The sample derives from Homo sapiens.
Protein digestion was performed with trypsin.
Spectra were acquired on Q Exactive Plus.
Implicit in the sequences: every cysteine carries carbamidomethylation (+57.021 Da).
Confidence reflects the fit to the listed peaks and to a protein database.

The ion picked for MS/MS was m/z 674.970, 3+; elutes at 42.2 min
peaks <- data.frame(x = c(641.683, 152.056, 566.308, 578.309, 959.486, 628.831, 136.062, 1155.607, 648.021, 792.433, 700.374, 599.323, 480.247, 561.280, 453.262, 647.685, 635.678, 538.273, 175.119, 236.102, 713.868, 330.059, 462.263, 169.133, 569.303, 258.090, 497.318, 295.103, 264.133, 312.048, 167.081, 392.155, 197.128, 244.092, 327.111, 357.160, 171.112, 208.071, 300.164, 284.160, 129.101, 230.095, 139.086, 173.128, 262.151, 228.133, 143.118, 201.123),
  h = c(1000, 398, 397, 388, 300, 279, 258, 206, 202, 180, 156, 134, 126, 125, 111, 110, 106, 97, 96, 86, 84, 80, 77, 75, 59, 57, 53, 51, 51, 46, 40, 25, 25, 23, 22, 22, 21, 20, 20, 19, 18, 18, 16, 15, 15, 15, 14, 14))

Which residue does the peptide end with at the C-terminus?
Arginine, written R.

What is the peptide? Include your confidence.
ENS[Phospho]PCVTPVSTATHSLSR, confident, 99%

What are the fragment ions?
  175.119 y1
  262.151 y2
  462.263 y4
  599.323 y5
  300.164 y5 2+
  700.374 y6
  959.486 y9
  480.247 y9 2+
  1155.607 y11
  578.309 y11 2+
  628.831 y12 2+
  538.273 y15 3+
  244.092 b2
  569.303 y11-H2O 2+
  284.160 PVS internal
  357.160 PCV internal